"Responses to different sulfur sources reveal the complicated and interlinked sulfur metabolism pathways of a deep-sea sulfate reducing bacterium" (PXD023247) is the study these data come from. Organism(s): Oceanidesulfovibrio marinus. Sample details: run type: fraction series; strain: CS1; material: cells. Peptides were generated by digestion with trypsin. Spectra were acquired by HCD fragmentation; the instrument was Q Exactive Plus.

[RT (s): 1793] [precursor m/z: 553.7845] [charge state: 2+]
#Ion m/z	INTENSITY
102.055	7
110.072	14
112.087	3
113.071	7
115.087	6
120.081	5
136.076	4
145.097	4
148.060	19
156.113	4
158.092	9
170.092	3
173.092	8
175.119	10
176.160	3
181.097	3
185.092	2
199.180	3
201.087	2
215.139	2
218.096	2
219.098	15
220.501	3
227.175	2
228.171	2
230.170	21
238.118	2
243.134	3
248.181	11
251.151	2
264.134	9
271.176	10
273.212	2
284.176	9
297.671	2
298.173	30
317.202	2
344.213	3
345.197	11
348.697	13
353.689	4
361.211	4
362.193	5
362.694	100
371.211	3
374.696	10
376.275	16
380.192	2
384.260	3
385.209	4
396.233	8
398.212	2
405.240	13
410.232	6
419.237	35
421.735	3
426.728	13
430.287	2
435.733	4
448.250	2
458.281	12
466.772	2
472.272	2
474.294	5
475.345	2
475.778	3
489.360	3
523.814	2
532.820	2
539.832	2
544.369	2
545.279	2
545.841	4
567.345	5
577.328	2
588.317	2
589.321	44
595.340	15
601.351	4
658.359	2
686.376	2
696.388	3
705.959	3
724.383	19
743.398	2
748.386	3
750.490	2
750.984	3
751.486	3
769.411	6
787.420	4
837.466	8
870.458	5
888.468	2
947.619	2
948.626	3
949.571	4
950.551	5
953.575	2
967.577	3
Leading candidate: [+229.1629]-MIDPTTAE
Conf.: very high, 99%
Mods: a TMT 6/10/11-plex tag on the N-terminus | Mass error: +1.5 ppm | Explained intensity: 19% | Bonds covered: 7 of 7 | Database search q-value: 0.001 | Neutral mass: 1105.554 Da
Fragment matches: 102.055 Imm-E | 148.060 y1 | 201.087 y2-H2O | 219.098 y2 | 230.170 tag ion | 361.211 b1 | 474.294 b2 | 589.321 b3 | 686.376 b4 | 769.411 b5-H2O | 787.420 b5 | 870.458 b6-H2O | 888.468 b6